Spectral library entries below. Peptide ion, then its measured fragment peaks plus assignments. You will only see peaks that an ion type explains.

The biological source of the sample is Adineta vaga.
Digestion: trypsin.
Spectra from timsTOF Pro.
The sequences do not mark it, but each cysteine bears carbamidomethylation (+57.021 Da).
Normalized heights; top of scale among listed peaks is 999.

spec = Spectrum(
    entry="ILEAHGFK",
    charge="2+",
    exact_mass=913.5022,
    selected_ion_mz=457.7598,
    productMz=[209.103, 227.177, 294.181, 338.148, 342.158, 351.203, 395.169, 488.264, 559.300, 621.334, 670.332, 688.341, 783.416, 801.427],
    abundance=[21, 18, 27, 163, 56, 289, 139, 317, 344, 28, 225, 999, 55, 822],
    annotation=["int AH", "b2", "y2", "int EAH", "int HGF", "y3", "int EAHG", "y4", "y5", "b6", "y6-H2O", "y6", "y7-H2O", "y7"]
)
Estimated confidence: 99%

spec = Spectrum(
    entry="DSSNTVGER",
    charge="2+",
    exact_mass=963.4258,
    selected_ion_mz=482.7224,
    productMz=[202.081, 272.089, 329.662, 361.184, 402.200, 416.199, 460.255, 487.179, 505.188, 543.288, 561.299, 587.232, 675.341, 744.359, 745.348, 762.372, 849.405],
    abundance=[31, 51, 46, 500, 31, 38, 412, 55, 136, 178, 699, 33, 680, 252, 316, 999, 44],
    annotation=["int SN", "b3-H2O", "y6-NH3²⁺", "y3", "int SNTV", "y8-H2O²⁺", "y4", "b5-H2O", "b5", "y5-H2O", "y5", "b6-NH3", "y6", "y7-H2O", "y7-NH3", "y7", "y8"]
)
Estimated confidence: 99%

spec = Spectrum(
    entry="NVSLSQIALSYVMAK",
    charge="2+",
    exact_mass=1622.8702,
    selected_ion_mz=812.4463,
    productMz=[214.121, 283.141, 301.152, 387.223, 396.222, 414.236, 473.275, 501.271, 611.318, 612.295, 629.320, 696.880, 698.355, 714.414, 742.407, 746.406, 882.475, 926.535, 995.557, 1123.622, 1193.632, 1210.657, 1323.720, 1410.760],
    abundance=[72, 165, 176, 58, 112, 101, 74, 125, 141, 57, 444, 107, 582, 56, 299, 89, 999, 125, 685, 320, 86, 210, 67, 402],
    annotation=["b2", "b3-H2O", "b3", "int VSLS", "b4-H2O", "b4", "a5", "b5", "y5", "b6-NH3", "b6", "y13-H2O²⁺", "y6", "a7", "b7", "y14-H2O²⁺", "y8", "b9", "y9", "y10", "y11-NH3", "y11", "y12", "y13"]
)
Estimated confidence: 99%